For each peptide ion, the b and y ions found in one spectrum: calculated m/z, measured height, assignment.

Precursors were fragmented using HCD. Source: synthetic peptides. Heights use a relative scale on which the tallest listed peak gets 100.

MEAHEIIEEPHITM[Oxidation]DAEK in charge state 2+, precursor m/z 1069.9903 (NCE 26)
711.313 [100] b6
598.229 [98] b5
1057.498 [90] y9
1082.482 [70] b9
1428.667 [64] y12
824.397 [53] b7
939.949 [53] y16(2+)
1429.678 [52] b12
996.938 [49] b17(2+)
953.440 [45] b8
710.303 [42] y6
1315.583 [39] y11
1541.752 [38] y13
469.186 [37] b4
1316.594 [30] b11
1186.541 [28] y10
904.430 [23] y15(2+)
347.193 [15] y3
1670.794 [15] y14
823.387 [12] y7
932.416 [11] b16(2+)

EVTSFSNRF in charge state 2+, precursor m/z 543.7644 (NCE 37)
858.410 [100] y7
523.262 [70] y4
757.363 [66] y6
670.331 [65] y5
166.086 [16] y1
229.118 [16] b2
436.230 [10] y3
322.187 [4] y2
330.166 [3] b3
957.479 [3] y8

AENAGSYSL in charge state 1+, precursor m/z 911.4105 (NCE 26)
693.284 [100] b7
530.221 [89] b6
315.130 [78] b3
386.167 [70] b4
780.316 [66] b8
597.288 [53] y6
711.331 [49] y7
443.188 [48] b5
526.251 [36] y5
219.134 [27] y2
382.197 [19] y3
201.087 [17] b2
469.229 [12] y4
840.373 [6] y8

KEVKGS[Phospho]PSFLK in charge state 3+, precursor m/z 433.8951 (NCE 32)
147.113 [100] y1
591.350 [49] y5
260.197 [29] y2
494.297 [27] y4
472.236 [20] y8(2+)
407.265 [17] y3
577.286 [17] b10(2+)
296.179 [15] y5(2+)
357.213 [15] b3
586.292 [12] y10(2+)
815.370 [12] y7
258.145 [10] b2
521.770 [7] y9(2+)
355.168 [5] b6(2+)
485.308 [5] b4

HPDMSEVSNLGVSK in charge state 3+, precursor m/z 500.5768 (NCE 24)
697.261 [100] b6
704.394 [100] y7
390.235 [35] y4
617.362 [32] y6
796.329 [21] b7
503.319 [20] y5
803.462 [20] y8
568.218 [13] b5
234.145 [12] y2
481.186 [12] b4
997.404 [11] b9
352.701 [10] y7(2+)
442.184 [10] b8(2+)
402.235 [9] y8(2+)
235.119 [8] b2
349.134 [6] b6(2+)
147.113 [5] y1
398.668 [5] b7(2+)
555.748 [5] b10(2+)
333.213 [3] y3
883.361 [3] b8
350.146 [2] b3
1167.510 [2] b11

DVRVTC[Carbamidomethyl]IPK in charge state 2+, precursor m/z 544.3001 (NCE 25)
486.787 [100] y8(2+)
244.166 [59] y2
844.435 [57] b7
731.350 [11] b6
147.113 [3] y1
366.179 [2] b6(2+)
422.721 [2] b7(2+)
437.252 [2] y7(2+)
571.320 [2] b5
357.250 [1] y3
371.204 [1] b3
717.396 [1] y6

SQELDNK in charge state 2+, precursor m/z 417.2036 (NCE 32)
261.156 [100] y2
618.309 [77] y5
216.098 [70] b2
376.183 [44] y3
489.267 [38] y4
147.113 [30] y1
345.140 [10] b3
245.137 [2] y4(2+)
746.368 [1] y6

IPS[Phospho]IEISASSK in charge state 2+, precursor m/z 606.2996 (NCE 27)
549.758 [100] y10(2+)
721.373 [9] y7
1001.455 [8] y9
211.144 [7] b2
479.246 [7] y5
147.113 [5] y1
592.330 [5] y6
834.457 [4] y8
1098.508 [4] y10
234.145 [3] y2
321.177 [3] y3
620.269 [3] b5
392.214 [2] y4
733.353 [2] b6
378.142 [1] b3

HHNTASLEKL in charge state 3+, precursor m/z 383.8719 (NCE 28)
245.611 [100] b4(2+)
589.356 [65] y5
260.197 [58] y2
275.125 [54] b2
389.239 [34] y3
490.216 [30] b4
195.088 [20] b3(2+)
389.168 [18] b3
502.324 [17] y4
132.102 [11] y1
281.130 [11] b5(2+)
660.393 [11] y6
561.253 [9] b5
648.285 [7] b6
324.646 [6] b6(2+)
251.665 [3] y4(2+)
509.757 [3] b9(2+)
138.066 [2] b2(2+)
295.181 [2] y5(2+)
761.369 [2] b7
890.411 [2] b8

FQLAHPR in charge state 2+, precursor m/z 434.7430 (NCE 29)
593.352 [100] y5
480.268 [45] y4
276.134 [37] b2
272.172 [24] y2
409.231 [15] y3
721.410 [11] y6
389.218 [7] b3
175.119 [4] y1
297.180 [4] y5(2+)
240.638 [2] y4(2+)
361.209 [2] y6(2+)
460.255 [1] b4

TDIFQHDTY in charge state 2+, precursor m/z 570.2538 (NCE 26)
810.342 [100] y6
217.082 [80] b2
923.426 [62] y7
182.081 [47] y1
535.215 [35] y4
330.166 [30] b3
958.427 [30] b8
663.273 [21] y5
462.217 [20] y7(2+)
1038.453 [16] y8
857.379 [15] b7
742.352 [12] b6
479.717 [10] b8(2+)
477.234 [4] b4
429.193 [3] b7(2+)
605.293 [3] b5
405.674 [2] y6(2+)
371.680 [1] b6(2+)

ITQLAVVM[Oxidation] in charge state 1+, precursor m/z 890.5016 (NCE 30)
343.198 [100] b3
527.319 [87] b5
265.122 [82] y2
626.387 [54] b6
166.053 [49] y1
456.282 [31] b4
364.190 [21] y3
435.227 [21] y4

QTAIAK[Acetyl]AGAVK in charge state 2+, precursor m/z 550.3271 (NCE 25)
686.420 [100] y7
870.541 [43] y9
615.382 [34] y6
445.277 [26] y5
799.504 [23] y8
230.114 [20] b2
147.113 [12] y1
400.255 [12] y8(2+)
374.240 [10] y4
301.151 [8] b3
343.713 [7] y7(2+)
246.181 [5] y2
485.272 [5] b5
971.588 [5] y10
414.235 [4] b4
435.774 [4] y9(2+)
317.218 [3] y3